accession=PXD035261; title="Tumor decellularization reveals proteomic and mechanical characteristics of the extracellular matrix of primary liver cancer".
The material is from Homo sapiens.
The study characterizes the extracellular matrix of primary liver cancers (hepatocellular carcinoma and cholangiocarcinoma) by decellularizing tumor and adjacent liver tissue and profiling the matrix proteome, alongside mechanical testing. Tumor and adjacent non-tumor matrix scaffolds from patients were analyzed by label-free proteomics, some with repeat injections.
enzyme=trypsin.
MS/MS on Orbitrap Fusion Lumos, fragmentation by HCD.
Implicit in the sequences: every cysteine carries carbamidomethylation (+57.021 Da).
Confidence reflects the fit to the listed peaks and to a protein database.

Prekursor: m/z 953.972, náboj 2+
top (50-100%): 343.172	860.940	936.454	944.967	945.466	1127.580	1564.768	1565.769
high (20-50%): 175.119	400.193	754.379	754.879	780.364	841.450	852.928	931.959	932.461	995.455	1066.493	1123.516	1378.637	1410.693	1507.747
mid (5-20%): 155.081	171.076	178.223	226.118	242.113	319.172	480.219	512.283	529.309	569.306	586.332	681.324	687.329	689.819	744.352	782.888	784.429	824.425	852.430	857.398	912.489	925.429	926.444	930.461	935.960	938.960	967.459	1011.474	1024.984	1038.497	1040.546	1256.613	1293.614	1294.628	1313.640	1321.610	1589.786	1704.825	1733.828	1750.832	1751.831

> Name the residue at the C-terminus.
Arginine [R].

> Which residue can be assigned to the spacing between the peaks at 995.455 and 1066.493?
The difference is 71.038, which corresponds to alanine (A), residue mass 71.037.

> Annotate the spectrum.
y1 +R (175.119) | y3 +GS (319.172) | y5 +PI (529.309) | y6 +G (586.332) | y8 +PT (784.429) | y9 +G (841.450) | y10 +A (912.489) | y12 +GA (1040.546) | y13 +S (1127.580) | y14 +E (1256.613) | y15 +G (1313.640) | y16 +P (1410.693) | y17 +P (1507.747) | y17²⁺ (754.379) | y18 +G (1564.768) | y18²⁺ (782.888) | y19²⁺ +R (860.940) | b3 +GER (343.172) | b4 +G (400.193) | b8 (780.364) | b11 +SGA (995.455) | b12 +A (1066.493) | b13 +G (1123.516) | b15 +PT (1321.610) | b16 +G (1378.637) | b16²⁺ (689.819) | y5-NH3 (512.283) | y6-NH3 (569.306) | y9-NH3 (824.425) | y19-NH3²⁺ (852.430) | b5-NH3 (480.219) | a11 (967.459) | a12 (1038.497) | a15 (1293.614) | precursor-H2O²⁺ (944.967) | precursor-NH3²⁺ (945.466) | internal-GP (155.081) | internal-AGP (226.118) | y17²⁺ isotope (754.879) | y19-NH3²⁺ isotope (852.928) | a15 isotope (1294.628) | y18 isotope (1565.769)

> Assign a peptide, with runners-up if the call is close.
GERGPPGESGAAGPTGPIGSR [secure]

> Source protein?
Collagen alpha-2(I) chain (COL1A2, P08123), residues 589 to 609.

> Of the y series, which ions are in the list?
y1, y3, y5, y6, y8, y9, y10, y12, y13, y14, y15, y16, y17, y18 and y19.

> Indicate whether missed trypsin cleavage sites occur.
Cleavage did not occur after R3; the total is 1.

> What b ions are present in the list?
b3, b4, b8, b11, b12, b13, b15 and b16.